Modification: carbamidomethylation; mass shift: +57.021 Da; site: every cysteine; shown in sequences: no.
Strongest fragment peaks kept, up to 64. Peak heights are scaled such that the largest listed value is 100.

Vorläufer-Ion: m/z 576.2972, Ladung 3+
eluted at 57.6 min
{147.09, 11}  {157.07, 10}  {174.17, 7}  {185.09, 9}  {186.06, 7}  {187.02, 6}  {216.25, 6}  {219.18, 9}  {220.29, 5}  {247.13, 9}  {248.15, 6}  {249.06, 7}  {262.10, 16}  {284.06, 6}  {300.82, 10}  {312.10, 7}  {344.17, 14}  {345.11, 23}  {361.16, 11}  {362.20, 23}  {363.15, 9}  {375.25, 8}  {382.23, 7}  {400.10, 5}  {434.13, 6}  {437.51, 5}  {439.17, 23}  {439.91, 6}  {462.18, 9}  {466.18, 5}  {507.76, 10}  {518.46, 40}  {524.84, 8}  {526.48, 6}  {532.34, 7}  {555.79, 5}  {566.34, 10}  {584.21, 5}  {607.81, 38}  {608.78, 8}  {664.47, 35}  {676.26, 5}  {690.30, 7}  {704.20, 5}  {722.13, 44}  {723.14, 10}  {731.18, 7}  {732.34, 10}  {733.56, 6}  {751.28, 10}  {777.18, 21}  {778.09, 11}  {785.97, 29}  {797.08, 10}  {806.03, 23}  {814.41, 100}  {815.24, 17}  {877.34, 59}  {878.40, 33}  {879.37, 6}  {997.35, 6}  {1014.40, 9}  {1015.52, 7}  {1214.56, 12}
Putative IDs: {"VGQDISLHPQNYLDK": "99%"}
Mods: none
Precursor error: +0.7 ppm
Intensity explained: 56%
Cleavages seen: 11 of 14
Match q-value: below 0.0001
From protein: Aspartate carbamoyltransferase (pyrB, D6GQ16)
Position in protein: 21-35
Neutral mass: 1725.870 Da
Residues the ladder does not order: P9-Y12
Fragment ions:
{147.09, 11} [y1]  {157.07, 10} [b2]  {174.17, 7} [unassigned]  {185.09, 9} [unassigned]  {186.06, 7} [unassigned]  {187.02, 6} [unassigned]  {216.25, 6} [unassigned]  {219.18, 9} [unassigned]  {220.29, 5} [unassigned]  {247.13, 9} [unassigned]  {248.15, 6} [unassigned]  {249.06, 7} [unassigned]  {262.10, 16} [y2]  {284.06, 6} [unassigned]  {300.82, 10} [b6 2+]  {312.10, 7} [unassigned]  {344.17, 14} [unassigned]  {345.11, 23} [unassigned]  {361.16, 11} [unassigned]  {362.20, 23} [unassigned]  {363.15, 9} [unassigned]  {375.25, 8} [y3]  {382.23, 7} [b4-H2O]  {400.10, 5} [b4]  {434.13, 6} [unassigned]  {437.51, 5} [unassigned]  {439.17, 23} [y7 2+]  {439.91, 6} [unassigned]  {462.18, 9} [unassigned]  {466.18, 5} [unassigned]  {507.76, 10} [y8 2+]  {518.46, 40} [y13-H2O 3+]  {524.84, 8} [unassigned]  {526.48, 6} [unassigned]  {532.34, 7} [unassigned]  {555.79, 5} [unassigned]  {566.34, 10} [unassigned]  {584.21, 5} [unassigned]  {607.81, 38} [y10 2+]  {608.78, 8} [unassigned]  {664.47, 35} [y11 2+]  {676.26, 5} [unassigned]  {690.30, 7} [unassigned]  {704.20, 5} [unassigned]  {722.13, 44} [y12 2+]  {723.14, 10} [unassigned]  {731.18, 7} [unassigned]  {732.34, 10} [unassigned]  {733.56, 6} [unassigned]  {751.28, 10} [unassigned]  {777.18, 21} [unassigned]  {778.09, 11} [unassigned]  {785.97, 29} [y13 2+]  {797.08, 10} [unassigned]  {806.03, 23} [unassigned]  {814.41, 100} [y14 2+]  {815.24, 17} [unassigned]  {877.34, 59} [y7]  {878.40, 33} [y7 M+1]  {879.37, 6} [unassigned]  {997.35, 6} [unassigned]  {1014.40, 9} [y8]  {1015.52, 7} [y8 M+1]  {1214.56, 12} [y10]

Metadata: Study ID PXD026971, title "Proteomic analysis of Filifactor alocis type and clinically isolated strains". This sample is of Filifactor alocis origin. Sample details: material: cells; medium: fastidious anaerobe agar; time: 3 days; extract: tryptic digest (PreOmics iST). Digestion protease: trypsin. MS2 spectra: HCD, acquired on Orbitrap Fusion. Fragments were measured at unit resolution, so match them within 0.5 m/z.